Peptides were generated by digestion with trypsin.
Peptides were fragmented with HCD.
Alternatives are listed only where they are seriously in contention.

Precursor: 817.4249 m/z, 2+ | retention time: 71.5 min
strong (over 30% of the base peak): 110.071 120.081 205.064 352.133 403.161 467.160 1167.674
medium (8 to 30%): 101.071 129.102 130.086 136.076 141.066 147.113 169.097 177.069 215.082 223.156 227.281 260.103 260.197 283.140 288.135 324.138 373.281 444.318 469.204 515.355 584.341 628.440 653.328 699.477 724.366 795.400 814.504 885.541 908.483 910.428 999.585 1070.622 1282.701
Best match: M(+15.99)GFDPANADALAALLK
Match probability: 90%
Other candidates: nothing close
Mods: oxidation on M1; Elemental formula: C72H116N18O23S; Monoisotopic mass: 1632.8181 Da; Precursor mass error: +10.5 ppm; Bonds covered: 14 of 15; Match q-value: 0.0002; Termini: one end was not made by the enzyme
Ion assignments: 120.081 [immonium F], 129.102 [y(1)-H2O], 130.086 [y(1)-NH3], 141.066 [b(2)-CH4SO], 147.113 [y(1)], 169.097 [int(PA)], 177.069 [a(2)], 205.064 [b(2)], 260.197 [y(2)], 283.140 [int(PAN)], 288.135 [b(3)-CH4SO], 324.138 [a(3)], 352.133 [b(3)], 373.281 [y(3)], 403.161 [b(4)-CH4SO], 444.318 [y(4)], 467.160 [b(4)], 469.204 [int(PANAD)], 515.355 [y(5)], 584.341 [y(12)^2+], 628.440 [y(6)], 699.477 [y(7)], 814.504 [y(8)], 885.541 [y(9)], 999.585 [y(10)], 1070.622 [y(11)], 1167.674 [y(12)], 1282.701 [y(13)]